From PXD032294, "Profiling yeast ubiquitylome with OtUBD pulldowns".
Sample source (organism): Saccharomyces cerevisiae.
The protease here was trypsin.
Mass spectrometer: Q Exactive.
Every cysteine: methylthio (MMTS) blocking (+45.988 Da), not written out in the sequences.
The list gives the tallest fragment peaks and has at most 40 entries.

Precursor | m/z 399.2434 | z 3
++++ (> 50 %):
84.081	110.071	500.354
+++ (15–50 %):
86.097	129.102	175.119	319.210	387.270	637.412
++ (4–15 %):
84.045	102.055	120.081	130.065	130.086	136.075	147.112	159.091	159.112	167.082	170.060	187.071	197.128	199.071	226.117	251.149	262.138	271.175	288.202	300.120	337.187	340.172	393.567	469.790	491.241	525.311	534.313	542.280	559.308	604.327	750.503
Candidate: KESTLHLVLR (0.99)
Modified residues: none; Elemental formula: C53H94N16O15; Matched intensity: 76%; Backbone bonds with an ion: 8 of 9; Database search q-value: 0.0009; Stretches of unproven order: S3-T4
Matched peaks: {"y1+ +R": 175.119, "y2+ +L": 288.202, "y3+ +V": 387.270, "y4+ +L": 500.354, "y5+ +H": 637.412, "y5++": 319.210, "y6+ +L": 750.503, "y8++ +ST": 469.790, "y9++ +E": 534.313, "b5+": 559.308, "y2-NH3+": 271.175, "y9-H2O++": 525.311, "b5-NH3+": 542.280, "b6-NH3++": 340.172, "prec-NH3+++": 393.567, "int(LH)": 251.149, "imm(E-H2O)": 84.045, "imm(K-NH3)": 84.081, "imm(L/I)": 86.097, "imm(E)": 102.055, "imm(H)": 110.071}